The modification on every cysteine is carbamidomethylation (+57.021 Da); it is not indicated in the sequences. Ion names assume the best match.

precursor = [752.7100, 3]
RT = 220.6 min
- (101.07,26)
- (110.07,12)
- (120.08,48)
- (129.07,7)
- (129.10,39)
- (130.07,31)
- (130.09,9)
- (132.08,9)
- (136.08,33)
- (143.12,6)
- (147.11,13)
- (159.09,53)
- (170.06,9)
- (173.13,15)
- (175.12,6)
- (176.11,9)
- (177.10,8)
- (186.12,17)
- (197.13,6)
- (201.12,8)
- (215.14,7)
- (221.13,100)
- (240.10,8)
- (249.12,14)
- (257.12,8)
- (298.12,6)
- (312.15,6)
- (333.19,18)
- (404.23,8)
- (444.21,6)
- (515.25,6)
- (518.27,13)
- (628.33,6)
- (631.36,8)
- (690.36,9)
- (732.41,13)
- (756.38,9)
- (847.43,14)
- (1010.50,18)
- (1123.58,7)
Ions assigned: y1 (147.11), y2 (333.19), y3 (404.23), y4 (518.27), y5 (631.36), y6 (732.41), y7 (847.43), y8 (1010.50), y9 (1123.58), b2 (249.12), b6 (690.36), y1-H2O (129.10), y1-NH3 (130.09), a2 (221.13), int GK (186.12), int TL-H2O (197.13), int TL (215.14), int QQ (257.12), int DTLN (444.21), immonium Q (101.07), immonium F (120.08), immonium Y (136.08), immonium W (159.09)
Match: TFGKQQWQ[+0.9840]QLYDTLNAWK, 35% or TFGKQQWQQLYDTLNAWK as its M+1 isotope, 30% or TFGKQQWQQ[+0.9840]LYDTLNAWK, 30%
From protein: Eukaryotic translation initiation factor 3 subunit M (EIF3M, Q7L2H7)
Residues: 341-358
Organism: Homo sapiens

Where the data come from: The sample derives from Homo sapiens. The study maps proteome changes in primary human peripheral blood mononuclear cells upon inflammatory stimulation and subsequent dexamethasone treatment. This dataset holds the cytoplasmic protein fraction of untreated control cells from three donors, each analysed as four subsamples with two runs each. Sample conditions: material: peripheral blood mononuclear cells; treatment: untreated control; extract: cytoplasmic proteins; method: LC-MS/MS, Q Exactive. The digesting enzyme was trypsin. Fragmentation type: HCD.